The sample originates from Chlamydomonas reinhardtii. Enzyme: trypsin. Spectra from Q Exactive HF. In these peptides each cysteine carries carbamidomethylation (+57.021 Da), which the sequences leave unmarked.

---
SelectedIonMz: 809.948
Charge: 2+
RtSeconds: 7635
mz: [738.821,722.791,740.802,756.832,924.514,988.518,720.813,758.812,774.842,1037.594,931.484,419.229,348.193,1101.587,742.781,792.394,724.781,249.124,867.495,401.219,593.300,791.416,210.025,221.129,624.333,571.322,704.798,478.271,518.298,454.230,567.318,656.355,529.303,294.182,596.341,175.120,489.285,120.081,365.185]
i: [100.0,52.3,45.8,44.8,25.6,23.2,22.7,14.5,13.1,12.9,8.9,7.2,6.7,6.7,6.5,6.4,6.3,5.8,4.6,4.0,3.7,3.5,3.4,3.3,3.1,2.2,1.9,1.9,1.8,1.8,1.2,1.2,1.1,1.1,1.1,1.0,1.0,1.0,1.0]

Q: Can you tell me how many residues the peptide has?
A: Its length is 15 residues.

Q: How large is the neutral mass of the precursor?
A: In daltons, 1617.881, from (m/z − 1.00728) × 2.

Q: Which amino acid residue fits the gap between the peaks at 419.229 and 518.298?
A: A residue mass of 99.068, that of valine (V), matches the observed gap of 99.069.

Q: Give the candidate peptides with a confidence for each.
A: TFVAVLGPLQDIM(ox)AK - confident

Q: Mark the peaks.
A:
  120.081 imm F
  221.129 a2
  249.124 b2
  348.193 b3
  365.185 y3
  401.219 b4-H2O
  419.229 b4
  478.271 y4
  518.298 b5
  593.300 y5
  867.495 y8-CH4SO
  924.514 y9-CH4SO
  931.484 y8
  988.518 y9
  1037.594 y10-CH4SO
  1101.587 y10

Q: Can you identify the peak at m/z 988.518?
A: What appears at m/z 988.518 is y9, namely the last 9 residues (GPLQDIMAK), charge 1+.

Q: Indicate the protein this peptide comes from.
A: cGMP-dependent protein kinase (CHLRE_12g493250v5, A8JDQ7), residues 289 to 303.

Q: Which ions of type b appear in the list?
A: b2, b3, b4 and b5.

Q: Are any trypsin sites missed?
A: None.